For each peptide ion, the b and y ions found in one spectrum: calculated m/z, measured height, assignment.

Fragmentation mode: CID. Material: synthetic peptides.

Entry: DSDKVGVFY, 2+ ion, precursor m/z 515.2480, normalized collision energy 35
{182.0812, 28} "y1"
{203.0663, 7} "b2"
{273.1319, 1} "b5++"
{301.6426, 1} "b6++"
{318.0932, 3} "b3"
{329.1496, 100} "y2"
{351.1768, 1} "b7++"
{414.2185, 1} "y7++"
{424.7111, 13} "b8++"
{428.2180, 6} "y3"
{446.1881, 10} "b4"
{457.7346, 2} "y8++"
{485.2395, 13} "y4"
{545.2566, 15} "b5"
{584.3079, 17} "y5"
{602.2780, 4} "b6"
{701.3464, 93} "b7"
{712.4028, 9} "y6"
{827.4298, 25} "y7"
{848.4149, 69} "b8"
{914.4618, 1} "y8"

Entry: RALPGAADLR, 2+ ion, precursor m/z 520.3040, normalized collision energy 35
{228.1455, 1} "b2"
{283.6741, 1} "b6++"
{288.2030, 100} "y2"
{319.1927, 1} "b7++"
{341.2296, 2} "b3"
{350.1928, 1} "y7++"
{376.7061, 1} "b8++"
{403.2299, 1} "y3"
{406.7349, 1} "y8++"
{433.2481, 1} "b9++"
{438.2823, 1} "b4"
{442.2534, 1} "y9++"
{474.2671, 1} "y4"
{495.3038, 1} "b5"
{545.3042, 1} "y5"
{566.3409, 2} "b6"
{602.3256, 1} "y6"
{637.3780, 2} "b7"
{699.3784, 4} "y7"
{752.4050, 53} "b8"
{812.4625, 1} "y8"
{865.4890, 4} "b9"
{883.4996, 4} "y9"

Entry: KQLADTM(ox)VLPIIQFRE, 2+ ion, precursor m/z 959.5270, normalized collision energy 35
{304.1616, 1} "y2"
{370.2449, 2} "b3"
{441.2820, 3} "b4"
{451.2299, 4} "y3"
{452.2339, 1} "b8++"
{508.3004, 1} "y8++"
{508.7759, 1} "b9++"
{556.3090, 14} "b5"
{557.3022, 2} "b10++"
{579.2885, 16} "y4"
{631.3523, 1} "y10++"
{657.3566, 3} "b6"
{670.3864, 1} "b12++"
{681.8762, 1} "y11++"
{692.3726, 17} "y5"
{734.4156, 1} "b13++"
{739.3896, 1} "y12++"
{804.3920, 3} "b7"
{805.4567, 3} "y6"
{807.9498, 1} "b14++"
{831.4502, 1} "y14++"
{886.0004, 12} "b15++"
{895.4795, 6} "y15++"
{902.5094, 100} "y7"
{903.4604, 37} "b8"
{1015.5935, 34} "y8"
{1016.5445, 37} "b9"
{1113.5973, 1} "b10"
{1114.6619, 16} "y9"
{1226.6813, 7} "b11"
{1261.6973, 7} "y10"
{1339.7654, 8} "b12"
{1362.7450, 24} "y11"
{1467.8240, 3} "b13"
{1477.7720, 10} "y12"
{1548.8091, 9} "y13"
{1614.8923, 1} "b14"
{1661.8931, 8} "y14"
{1789.9517, 1} "y15"